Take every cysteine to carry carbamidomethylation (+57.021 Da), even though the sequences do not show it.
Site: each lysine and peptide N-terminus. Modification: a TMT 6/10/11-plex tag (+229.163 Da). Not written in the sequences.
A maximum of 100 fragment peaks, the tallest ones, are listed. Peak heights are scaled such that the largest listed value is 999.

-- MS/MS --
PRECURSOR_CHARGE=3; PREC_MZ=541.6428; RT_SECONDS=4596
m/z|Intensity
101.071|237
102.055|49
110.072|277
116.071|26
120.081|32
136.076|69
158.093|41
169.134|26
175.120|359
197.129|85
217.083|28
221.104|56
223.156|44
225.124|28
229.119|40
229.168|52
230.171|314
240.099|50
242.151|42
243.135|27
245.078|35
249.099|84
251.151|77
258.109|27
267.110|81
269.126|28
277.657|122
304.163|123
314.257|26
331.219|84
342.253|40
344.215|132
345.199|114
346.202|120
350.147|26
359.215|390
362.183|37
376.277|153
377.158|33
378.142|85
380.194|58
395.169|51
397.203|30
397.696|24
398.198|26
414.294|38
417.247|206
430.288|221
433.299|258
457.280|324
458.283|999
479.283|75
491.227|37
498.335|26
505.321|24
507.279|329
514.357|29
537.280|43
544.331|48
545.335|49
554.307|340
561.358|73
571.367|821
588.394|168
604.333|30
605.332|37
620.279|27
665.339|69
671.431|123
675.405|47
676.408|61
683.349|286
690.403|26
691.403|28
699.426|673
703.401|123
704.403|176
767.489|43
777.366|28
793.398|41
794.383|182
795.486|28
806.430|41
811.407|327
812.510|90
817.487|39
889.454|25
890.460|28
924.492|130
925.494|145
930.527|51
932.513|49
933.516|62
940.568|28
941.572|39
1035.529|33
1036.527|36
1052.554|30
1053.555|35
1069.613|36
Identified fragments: b2 = 458.283; b3 = 571.367; b4 = 699.426; b1 = 359.215; y1 = 175.120; y4 = 554.307; y6 = 811.407; tag ion = 230.171; y5 = 683.349; H immonium = 110.072; Q immonium = 101.071; a2 = 430.288; y3 = 417.247; y6-NH3 = 794.383; y7 isotope = 925.494; y7 = 924.492; a4 = 671.431; y2 = 304.163; y4++ = 277.657; b5 = 812.510; int EH-H2O = 249.099; a1 = 331.219; int EH = 267.110; int HL = 251.151; y5-H2O = 665.339; int EHL = 380.194; int QEH = 395.169; int QE-H2O = 240.099; E immonium = 102.055; int HL-CO = 223.156; y4-NH3 = 537.280; int LQ = 242.151; y6-H2O = 793.398; y1-NH3 = 158.093; int EHL-H2O = 362.183; b7 = 1069.613; y8-NH3 isotope = 1036.527; y8 isotope = 1053.555; int QEH-H2O = 377.158; y8-NH3 = 1035.529; y6-H2O++ = 397.203; y8 = 1052.554; b6 = 940.568; int LE-H2O = 225.124; b5-NH3 = 795.486; int QE = 258.109; int LE = 243.135; y6-NH3++ = 397.696
Best match: EVLQIQEHLER (confident, 99%)
Error: +4.6 ppm; Cleavages seen: 10 of 10; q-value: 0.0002; Protein: Flagellin (Dhaf_4167, B8FTT3); Measured neutral mass: 1621.907 Da
Probable co-eluting peptide: NYPVLDEQGK (3+), giving y1 = 376.277; y2 = 433.299; b2 = 507.279; y3 = 561.358; b3 = 604.333; y4 = 690.403; b4 = 703.401

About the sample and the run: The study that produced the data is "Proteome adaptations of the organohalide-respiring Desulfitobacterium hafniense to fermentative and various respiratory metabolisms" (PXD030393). The biological material was derived from Desulfitobacterium hafniense DCB-2. Sample conditions: strain: DCB-2; material: cells; extract: OFF-Gel peptide fraction; fraction: 02. The digesting enzyme was trypsin. The spectra come from Orbitrap Fusion Lumos, and fragmentation was by HCD.